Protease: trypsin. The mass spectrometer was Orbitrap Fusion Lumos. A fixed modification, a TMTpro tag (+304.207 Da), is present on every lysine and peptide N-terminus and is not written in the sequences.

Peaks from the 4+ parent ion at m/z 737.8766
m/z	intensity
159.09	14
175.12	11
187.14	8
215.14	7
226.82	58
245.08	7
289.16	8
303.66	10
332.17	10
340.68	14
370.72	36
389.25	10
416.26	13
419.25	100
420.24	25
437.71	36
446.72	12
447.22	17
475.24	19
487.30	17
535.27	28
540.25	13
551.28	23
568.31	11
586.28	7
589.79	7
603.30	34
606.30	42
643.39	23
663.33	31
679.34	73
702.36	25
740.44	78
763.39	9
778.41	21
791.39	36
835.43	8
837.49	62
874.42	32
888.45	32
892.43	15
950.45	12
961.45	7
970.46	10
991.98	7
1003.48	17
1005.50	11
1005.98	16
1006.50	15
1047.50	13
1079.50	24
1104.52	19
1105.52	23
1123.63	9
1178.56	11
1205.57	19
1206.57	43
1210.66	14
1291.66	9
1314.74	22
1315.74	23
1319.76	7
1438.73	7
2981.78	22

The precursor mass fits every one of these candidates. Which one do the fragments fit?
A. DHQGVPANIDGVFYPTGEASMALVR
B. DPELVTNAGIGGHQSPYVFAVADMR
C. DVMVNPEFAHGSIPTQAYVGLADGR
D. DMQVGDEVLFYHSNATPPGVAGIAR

DMQVGDEVLFYHSNATPPGVAGIAR, listed as D.

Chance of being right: 99%
Ions assigned: y1 175.12; y4 416.26; y5 487.30; y7 643.39; y8 740.44; y8++ 370.72; y9 837.49; y9++ 419.25; y12 1123.63; y13 1210.66; b1 420.24; b2 551.28; b3 679.34; b4 778.41; b5 835.43; b6 950.45; b7 1079.50; b8 1178.56; b9 1291.66; b10 1438.73; b14++ 970.46; b15++ 1005.98; b14-H2O++ 961.45; b16-H2O++ 1047.50; internal-DE 245.08
Looks chimeric with: DDAGQTLTTDWVQWNR [z=3] - y2 289.16; y3 475.24; b2 535.27; y4 603.30; b3 606.30; b4 663.33; y5 702.36; b5 791.39; y6 888.45; b6 892.43; y7 1003.48; y8 1104.52; y9 1205.57